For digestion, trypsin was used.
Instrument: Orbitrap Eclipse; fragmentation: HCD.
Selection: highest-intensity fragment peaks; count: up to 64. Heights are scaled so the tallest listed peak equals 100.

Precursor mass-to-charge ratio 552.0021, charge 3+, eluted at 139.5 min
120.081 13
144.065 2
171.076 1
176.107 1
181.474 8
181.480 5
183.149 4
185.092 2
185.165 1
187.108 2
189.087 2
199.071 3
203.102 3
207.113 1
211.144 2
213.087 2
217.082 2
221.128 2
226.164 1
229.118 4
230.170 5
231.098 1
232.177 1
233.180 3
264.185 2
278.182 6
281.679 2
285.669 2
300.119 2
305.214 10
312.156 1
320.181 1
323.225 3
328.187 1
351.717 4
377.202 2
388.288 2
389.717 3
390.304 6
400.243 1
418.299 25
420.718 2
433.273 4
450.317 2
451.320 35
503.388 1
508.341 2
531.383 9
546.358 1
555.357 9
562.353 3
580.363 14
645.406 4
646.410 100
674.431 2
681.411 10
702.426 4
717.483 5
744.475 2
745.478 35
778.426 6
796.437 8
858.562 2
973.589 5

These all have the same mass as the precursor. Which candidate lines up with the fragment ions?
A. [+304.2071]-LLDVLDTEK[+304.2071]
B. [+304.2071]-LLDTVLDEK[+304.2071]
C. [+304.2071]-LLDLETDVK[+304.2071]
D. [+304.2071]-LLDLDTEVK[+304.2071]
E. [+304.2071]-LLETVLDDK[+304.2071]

A

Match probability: 99%
Peak annotations:
internal-DT-28: 189.087
internal-DT-18: 199.071
internal-TE-28: 203.102
internal-TE-18: 213.087
internal-DT: 217.082
y1(2+): 226.164
internal-LD: 229.118
internal-TE: 231.098
y2-18(2+): 281.679
tag ion: 305.214
internal-LDV: 328.187
y4-18(2+): 389.717
a1: 390.304
b1: 418.299
y1: 451.320
a2: 503.388
b2: 531.383
y2-18: 562.353
y2: 580.363
b3: 646.410
y3: 681.411
a4: 717.483
b4: 745.478
y4-18: 778.426
y4: 796.437
b5: 858.562
b6: 973.589